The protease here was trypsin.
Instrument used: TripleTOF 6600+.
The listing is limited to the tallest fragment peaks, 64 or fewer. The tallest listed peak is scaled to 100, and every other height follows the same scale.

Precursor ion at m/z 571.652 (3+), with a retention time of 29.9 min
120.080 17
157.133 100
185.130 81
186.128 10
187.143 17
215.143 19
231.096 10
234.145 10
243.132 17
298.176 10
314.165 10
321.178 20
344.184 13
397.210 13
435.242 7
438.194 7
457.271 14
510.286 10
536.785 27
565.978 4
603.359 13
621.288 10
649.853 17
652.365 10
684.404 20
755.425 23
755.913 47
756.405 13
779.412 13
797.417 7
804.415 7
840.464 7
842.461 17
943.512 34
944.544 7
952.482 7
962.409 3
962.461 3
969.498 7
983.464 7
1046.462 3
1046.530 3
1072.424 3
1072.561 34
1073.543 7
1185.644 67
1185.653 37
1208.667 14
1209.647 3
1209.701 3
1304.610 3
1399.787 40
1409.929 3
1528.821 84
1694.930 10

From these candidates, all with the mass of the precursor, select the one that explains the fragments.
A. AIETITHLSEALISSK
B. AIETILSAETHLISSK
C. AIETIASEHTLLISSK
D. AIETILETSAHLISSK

Answer: D

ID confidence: 99%
Peak identities: 234.15 is y2; 321.18 is y3; 684.40 is y6; 842.46 is y8; 943.51 is y9; 1072.56 is y10; 536.79 is y10++; 1185.64 is y11; 1399.79 is y13; 1528.82 is y14; 185.13 is b2; 314.17 is b3; 755.91 is y14-H2O++; 756.41 is y14-NH3++; 397.21 is b4-H2O; 510.29 is b5-H2O; 157.13 is a2; 565.98 is parent-NH3+++; 231.10 is internal ET; 243.13 is internal IE